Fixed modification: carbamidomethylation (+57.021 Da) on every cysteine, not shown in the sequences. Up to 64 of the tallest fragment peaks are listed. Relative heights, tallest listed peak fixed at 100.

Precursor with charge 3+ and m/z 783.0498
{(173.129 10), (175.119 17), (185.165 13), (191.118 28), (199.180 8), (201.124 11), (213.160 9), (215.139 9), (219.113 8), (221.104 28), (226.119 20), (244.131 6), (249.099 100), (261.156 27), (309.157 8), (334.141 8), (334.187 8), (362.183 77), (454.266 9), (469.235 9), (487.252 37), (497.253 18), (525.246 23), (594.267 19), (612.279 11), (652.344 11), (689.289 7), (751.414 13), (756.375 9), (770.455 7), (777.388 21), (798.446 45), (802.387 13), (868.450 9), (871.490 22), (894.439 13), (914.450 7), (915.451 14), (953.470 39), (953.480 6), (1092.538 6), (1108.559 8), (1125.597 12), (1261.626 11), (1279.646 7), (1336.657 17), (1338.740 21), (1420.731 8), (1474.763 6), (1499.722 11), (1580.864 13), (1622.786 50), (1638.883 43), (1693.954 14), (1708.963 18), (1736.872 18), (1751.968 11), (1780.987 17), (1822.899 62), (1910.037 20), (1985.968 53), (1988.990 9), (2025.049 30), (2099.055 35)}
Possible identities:
  [Gln->pyro-Glu]-QHLYSISDEQLRPYFPENK | high, 99%
Modified residues: cyclisation to pyroglutamate on the N-terminus; Monoisotopic mass: 2346.1281 Da; Share of listed intensity explained: 48%; Cleavages seen: 9 of 18; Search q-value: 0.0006; Neutral mass: 2346.128 Da; Residues the ladder does not order: Q1-H2, S7-D8, E9-R12, P13-F15, P16-E17, N18-K19
Assigned peaks:
{(173.129 10) internal-SI-CO, (175.119 17) unassigned, (185.165 13) unassigned, (191.118 28) unassigned, (199.180 8) unassigned, (201.124 11) internal-SI, (213.160 9) unassigned, (215.139 9) unassigned, (219.113 8) unassigned, (221.104 28) a2, (226.119 20) unassigned, (244.131 6) y4^2+, (249.099 100) b2, (261.156 27) y2, (309.157 8) unassigned, (334.141 8) unassigned, (334.187 8) a3, (362.183 77) b3, (454.266 9) unassigned, (469.235 9) unassigned, (487.252 37) y4, (497.253 18) a4, (525.246 23) b4, (594.267 19) b5-H2O, (612.279 11) b5, (652.344 11) unassigned, (689.289 7) unassigned, (751.414 13) unassigned, (756.375 9) unassigned, (770.455 7) unassigned, (777.388 21) unassigned, (798.446 45) unassigned, (802.387 13) unassigned, (868.450 9) y14^2+, (871.490 22) unassigned, (894.439 13) y7, (914.450 7) unassigned, (915.451 14) unassigned, (953.470 39) unassigned, (953.480 6) unassigned, (1092.538 6) unassigned, (1108.559 8) unassigned, (1125.597 12) unassigned, (1261.626 11) unassigned, (1279.646 7) unassigned, (1336.657 17) unassigned, (1338.740 21) unassigned, (1420.731 8) y11, (1474.763 6) unassigned, (1499.722 11) unassigned, (1580.864 13) unassigned, (1622.786 50) y13, (1638.883 43) unassigned, (1693.954 14) unassigned, (1708.963 18) unassigned, (1736.872 18) unassigned, (1751.968 11) unassigned, (1780.987 17) unassigned, (1822.899 62) y15, (1910.037 20) unassigned, (1985.968 53) y16, (1988.990 9) unassigned, (2025.049 30) unassigned, (2099.055 35) y17}

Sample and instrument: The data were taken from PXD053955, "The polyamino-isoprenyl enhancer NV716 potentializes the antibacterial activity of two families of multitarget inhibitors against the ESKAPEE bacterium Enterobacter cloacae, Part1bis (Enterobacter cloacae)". Species sampled: Enterobacter cloacae. Sample conditions: strain: ATCC 23355; material: cell lysate; extract: streptavidin enrichment of click-labelled proteins. Digested with trypsin. The instrument in this experiment was Q Exactive Plus. Peaks come from MaxQuant's processed lists, in which most multiply charged fragments are given as 1+.